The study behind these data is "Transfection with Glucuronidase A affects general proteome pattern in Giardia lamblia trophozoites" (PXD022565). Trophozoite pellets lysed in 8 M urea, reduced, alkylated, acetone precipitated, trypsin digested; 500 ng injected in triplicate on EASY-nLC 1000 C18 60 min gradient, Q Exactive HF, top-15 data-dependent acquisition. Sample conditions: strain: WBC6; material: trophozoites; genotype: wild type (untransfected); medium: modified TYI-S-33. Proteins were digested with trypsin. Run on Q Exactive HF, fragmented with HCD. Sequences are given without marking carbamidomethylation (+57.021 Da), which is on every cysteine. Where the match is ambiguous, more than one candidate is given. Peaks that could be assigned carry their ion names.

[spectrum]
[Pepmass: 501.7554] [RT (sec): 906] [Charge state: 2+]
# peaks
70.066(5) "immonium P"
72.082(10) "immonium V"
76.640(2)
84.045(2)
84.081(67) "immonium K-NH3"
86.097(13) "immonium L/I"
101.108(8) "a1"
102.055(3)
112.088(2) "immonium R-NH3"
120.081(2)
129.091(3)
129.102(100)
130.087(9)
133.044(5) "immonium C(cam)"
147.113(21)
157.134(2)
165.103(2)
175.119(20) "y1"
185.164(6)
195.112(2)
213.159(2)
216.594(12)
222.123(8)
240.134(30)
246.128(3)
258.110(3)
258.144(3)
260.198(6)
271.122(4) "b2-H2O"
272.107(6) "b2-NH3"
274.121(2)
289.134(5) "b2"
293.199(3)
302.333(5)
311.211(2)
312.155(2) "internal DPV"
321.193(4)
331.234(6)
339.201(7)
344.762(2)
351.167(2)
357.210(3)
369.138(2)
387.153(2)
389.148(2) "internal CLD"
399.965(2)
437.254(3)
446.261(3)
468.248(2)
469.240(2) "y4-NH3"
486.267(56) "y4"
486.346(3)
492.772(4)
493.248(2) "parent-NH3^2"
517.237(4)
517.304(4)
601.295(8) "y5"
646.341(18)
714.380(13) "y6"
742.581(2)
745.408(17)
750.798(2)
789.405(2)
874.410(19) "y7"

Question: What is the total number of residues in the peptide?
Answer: 8 amino acid residues.

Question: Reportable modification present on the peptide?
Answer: No, none to report.

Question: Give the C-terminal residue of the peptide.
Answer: Residue: arginine (R).

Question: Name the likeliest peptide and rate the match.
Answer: KCLDPVDR (99%)
Likely co-fragmented peptide: EKVEADALK, charge 2, m/z 501.78; its peaks: y1 147.113, b2 258.144, y2 260.198, y3 331.234, y4 446.261, y6 646.341, y7 745.408